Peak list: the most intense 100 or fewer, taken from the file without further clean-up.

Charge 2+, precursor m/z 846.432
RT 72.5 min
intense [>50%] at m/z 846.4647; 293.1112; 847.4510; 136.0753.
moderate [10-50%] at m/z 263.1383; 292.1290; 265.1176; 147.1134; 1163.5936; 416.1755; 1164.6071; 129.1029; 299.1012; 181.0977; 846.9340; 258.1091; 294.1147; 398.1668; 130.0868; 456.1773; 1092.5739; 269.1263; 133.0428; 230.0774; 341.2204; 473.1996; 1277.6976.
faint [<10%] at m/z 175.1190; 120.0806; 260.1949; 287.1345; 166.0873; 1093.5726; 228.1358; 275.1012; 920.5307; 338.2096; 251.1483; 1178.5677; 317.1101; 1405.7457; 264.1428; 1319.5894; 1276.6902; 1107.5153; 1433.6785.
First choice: GTQEIAGDDRFELIK
How sure: 0.99
Chemical formula: C73H118N20O26
Bonds covered: 8 of 14
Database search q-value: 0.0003
Fragment ions: 120.0806 imm F; 129.1029 y1-H2O; 130.0868 y1-NH3; 147.1134 y1; 260.1949 y2; 269.1263 b3-H2O; 287.1345 b3; 398.1668 b4-H2O; 416.1755 b4; 920.5307 y7; 1092.5739 y9; 1093.5726 y9 iso1; 1163.5936 y10; 1164.6071 y10 iso1; 1276.6902 y11; 1277.6976 y11 iso1; 1319.5894 b12; 1405.7457 y12

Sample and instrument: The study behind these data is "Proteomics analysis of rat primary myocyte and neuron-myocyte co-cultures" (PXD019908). Source species: Rattus norvegicus. Conditions of this sample: material: neonatal cardiomyocyte and sympathetic neuron co-culture cells; treatment: co-culture with sympathetic stellate neurons. Proteins were cut into peptides with trypsin. The instrument used was Q Exactive.